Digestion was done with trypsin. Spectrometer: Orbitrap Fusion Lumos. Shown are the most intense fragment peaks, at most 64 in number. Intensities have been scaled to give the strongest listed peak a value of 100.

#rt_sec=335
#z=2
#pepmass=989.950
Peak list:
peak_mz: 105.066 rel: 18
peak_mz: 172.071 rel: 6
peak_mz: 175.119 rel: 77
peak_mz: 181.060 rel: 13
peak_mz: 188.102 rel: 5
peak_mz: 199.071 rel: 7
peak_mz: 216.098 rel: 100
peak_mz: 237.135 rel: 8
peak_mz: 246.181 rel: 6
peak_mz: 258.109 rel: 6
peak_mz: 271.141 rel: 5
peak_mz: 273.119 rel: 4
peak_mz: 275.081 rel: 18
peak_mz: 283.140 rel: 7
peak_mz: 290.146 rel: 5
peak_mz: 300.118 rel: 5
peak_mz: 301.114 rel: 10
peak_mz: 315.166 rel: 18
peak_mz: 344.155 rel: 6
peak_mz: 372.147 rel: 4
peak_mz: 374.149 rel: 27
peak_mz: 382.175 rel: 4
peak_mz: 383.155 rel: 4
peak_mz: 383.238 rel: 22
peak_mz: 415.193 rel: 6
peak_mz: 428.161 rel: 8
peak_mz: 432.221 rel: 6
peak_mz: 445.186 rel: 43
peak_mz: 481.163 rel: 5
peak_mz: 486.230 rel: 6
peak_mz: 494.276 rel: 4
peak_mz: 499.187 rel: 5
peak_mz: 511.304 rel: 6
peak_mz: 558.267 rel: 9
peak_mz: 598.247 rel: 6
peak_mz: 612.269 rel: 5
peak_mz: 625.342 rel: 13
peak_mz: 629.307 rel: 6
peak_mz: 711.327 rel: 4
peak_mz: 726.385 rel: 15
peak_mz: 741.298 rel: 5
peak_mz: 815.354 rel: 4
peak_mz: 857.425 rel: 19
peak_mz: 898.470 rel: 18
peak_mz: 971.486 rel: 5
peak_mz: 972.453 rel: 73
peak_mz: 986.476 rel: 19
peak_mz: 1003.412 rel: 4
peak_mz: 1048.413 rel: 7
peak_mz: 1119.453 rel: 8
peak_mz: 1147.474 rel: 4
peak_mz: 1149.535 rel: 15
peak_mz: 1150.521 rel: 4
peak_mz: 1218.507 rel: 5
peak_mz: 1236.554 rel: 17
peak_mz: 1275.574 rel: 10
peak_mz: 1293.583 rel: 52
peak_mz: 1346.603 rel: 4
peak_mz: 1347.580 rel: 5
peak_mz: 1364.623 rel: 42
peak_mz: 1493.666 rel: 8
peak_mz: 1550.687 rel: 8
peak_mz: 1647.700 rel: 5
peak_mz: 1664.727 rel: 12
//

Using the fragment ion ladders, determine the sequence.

Precursor neutral mass is 1977.885 Da (m/z 989.950, charge state 2+).

In the y series, reading runs from the C-terminus and begins at water plus a proton (19.018):
y2 246.181: +227.163 = a gap consistent with K + V
y3 383.238: +137.057 = H
y4 511.304: +128.066 = Q
y5 625.342: +114.038 = N
y6 726.385: +101.043 = T
y7 857.425: +131.040 = M
y8 986.476: +129.051 = E
y9 1149.535: +163.059 = Y
y10 1236.554: +87.019 = S
y11 1293.583: +57.029 = G
y12 1364.623: +71.040 = A
y13 1493.666: +129.043 = E
y14 1550.687: +57.021 = G
y15 1664.727: +114.040 = N
Remainder from the last y ion to MH+: 314.17 = a gap consistent with K + W

b series (read from the N-terminus; start 1.007, a proton):
b2 216.098: +215.091 = a gap consistent with N + T, or Q + S
b3 315.166: +99.068 = V
b5 486.230: +171.064 = a gap consistent with G + N

Reading, N- to C-terminus: {215.091}VNGEAGSYEMTNQH{227.163} (unresolved stretches are given as masses).

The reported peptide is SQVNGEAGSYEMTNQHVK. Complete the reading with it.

The gap of 215.091 is SQ, calculated 215.091.
The gap of 227.163 is VK, calculated 227.163.
The whole peptide comes to 1977.885 Da, against 1977.885 measured.

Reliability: 0.99
Fragment ions: 172.071 = internal NG; 188.102 = a2; 199.071 = b2-NH3; 216.098 = b2; 237.135 = internal HV; 246.181 = y2; 258.109 = internal GEA; 271.141 = internal VNG; 301.114 = internal NGE; 315.166 = b3; 344.155 = internal TNQ; 383.238 = y3; 486.230 = b5; 494.276 = y4-NH3; 511.304 = y4; 598.247 = b6-NH3; 625.342 = y5; 726.385 = y6; 857.425 = y7; 986.476 = y8; 1149.535 = y9; 1236.554 = y10; 1275.574 = y11-H2O; 1293.583 = y11; 1346.603 = y12-H2O; 1347.580 = y12-NH3; 1364.623 = y12; 1493.666 = y13; 1550.687 = y14; 1647.700 = y15-NH3; 1664.727 = y15